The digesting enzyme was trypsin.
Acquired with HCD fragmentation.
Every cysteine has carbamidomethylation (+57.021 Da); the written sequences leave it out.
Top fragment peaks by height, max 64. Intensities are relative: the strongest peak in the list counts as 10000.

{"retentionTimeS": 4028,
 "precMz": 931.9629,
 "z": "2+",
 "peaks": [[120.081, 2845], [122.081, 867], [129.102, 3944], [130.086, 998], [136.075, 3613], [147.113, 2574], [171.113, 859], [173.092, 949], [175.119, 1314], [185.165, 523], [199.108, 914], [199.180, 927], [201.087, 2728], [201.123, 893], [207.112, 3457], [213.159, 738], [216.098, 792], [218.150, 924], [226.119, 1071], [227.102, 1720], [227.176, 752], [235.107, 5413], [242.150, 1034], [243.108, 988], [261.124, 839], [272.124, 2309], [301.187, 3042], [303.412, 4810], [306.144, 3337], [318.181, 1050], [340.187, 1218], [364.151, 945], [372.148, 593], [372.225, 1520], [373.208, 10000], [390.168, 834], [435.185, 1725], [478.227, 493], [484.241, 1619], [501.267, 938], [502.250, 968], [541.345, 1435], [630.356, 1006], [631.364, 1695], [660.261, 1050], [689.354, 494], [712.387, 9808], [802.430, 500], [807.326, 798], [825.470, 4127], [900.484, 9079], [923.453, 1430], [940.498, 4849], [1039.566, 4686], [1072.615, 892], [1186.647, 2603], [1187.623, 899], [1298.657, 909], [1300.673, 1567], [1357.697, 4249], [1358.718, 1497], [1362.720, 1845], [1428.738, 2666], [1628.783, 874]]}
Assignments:
m/z 147.11: y1 +K
m/z 373.21: y3 +PE
m/z 502.25: y4 +E
m/z 712.39: y6 +PL
m/z 825.47: y7 +L
m/z 940.50: y8 +D
m/z 1039.57: y9 +V
m/z 1300.67: y11 +NF
m/z 1357.70: y12 +G
m/z 1428.74: y13 +A
m/z 235.11: b2 +AY
m/z 306.14: b3 +A
m/z 435.19: b4 +E
m/z 129.10: y1-H2O
m/z 130.09: y1-NH3
m/z 484.24: y4-H2O
m/z 660.26: b7-NH3
m/z 807.33: b8-NH3
m/z 207.11: a2
m/z 923.45: p-NH3++
m/z 173.09: int. AE-CO
m/z 199.11: int. EP-CO
m/z 201.09: int. AE
m/z 227.10: int. EP
m/z 243.11: int. AGN
m/z 272.12: int. AEA
m/z 340.19: int. PLE
m/z 364.15: int. YAE
m/z 372.15: int. EAGN
m/z 120.08: imm. F
m/z 136.08: imm. Y
What it could be:
* AYAEAGNFVDLPLEPEK (confidence 0.99)
Modifications: none | Precursor mass error: +0.8 ppm | Bond coverage: 12 of 16 | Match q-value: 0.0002